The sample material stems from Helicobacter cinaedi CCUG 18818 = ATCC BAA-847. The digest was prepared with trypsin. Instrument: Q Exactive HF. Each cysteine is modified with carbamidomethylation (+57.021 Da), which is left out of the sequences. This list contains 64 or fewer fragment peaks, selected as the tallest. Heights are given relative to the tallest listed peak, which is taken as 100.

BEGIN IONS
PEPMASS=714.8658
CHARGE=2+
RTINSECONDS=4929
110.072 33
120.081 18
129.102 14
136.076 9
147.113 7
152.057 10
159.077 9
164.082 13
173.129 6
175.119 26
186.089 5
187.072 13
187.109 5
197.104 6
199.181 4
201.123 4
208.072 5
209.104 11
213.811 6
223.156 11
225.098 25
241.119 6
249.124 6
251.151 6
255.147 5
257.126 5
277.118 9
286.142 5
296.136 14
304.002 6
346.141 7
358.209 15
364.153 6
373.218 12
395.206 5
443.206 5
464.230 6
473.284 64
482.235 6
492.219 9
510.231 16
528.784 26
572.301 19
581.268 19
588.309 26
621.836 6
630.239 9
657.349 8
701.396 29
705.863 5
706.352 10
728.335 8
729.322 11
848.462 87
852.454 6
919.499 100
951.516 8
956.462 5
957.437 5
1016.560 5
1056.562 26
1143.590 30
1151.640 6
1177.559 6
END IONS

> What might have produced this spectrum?
N[Deamidated]AVSHAFIDGGALR [confident]

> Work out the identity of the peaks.
175.119: y1+ +R
473.284: y5+
588.309: y6+ +D
701.396: y7+ +I
848.462: y8+ +F
919.499: y9+ +A
1056.562: y10+ +H
528.784: y10++
1143.590: y11+ +S
572.301: y11++
621.836: y12++ +V
657.349: y13++ +A
187.072: b2+ +N[Deamidated]A
286.142: b3+ +V
510.231: b5+ +SH
581.268: b6+ +A
728.335: b7+ +F
492.219: b5-H2O+
159.077: a2+
482.235: a5+
705.863: parent-H2O++
706.352: parent-NH3++
186.089: int(GGA)
187.109: int(VS)
197.104: int(SH-CO)
209.104: int(HA)
225.098: int(SH)
296.136: int(SHA)
395.206: int(AVSH)
443.206: int(SHAF)
110.072: immonium H
120.081: immonium F

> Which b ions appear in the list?
b2, b3, b5, b6 and b7.

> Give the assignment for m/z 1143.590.
m/z 1143.590 is y11+: the last 11 residues (SHAFIDGGALR), charge 1+.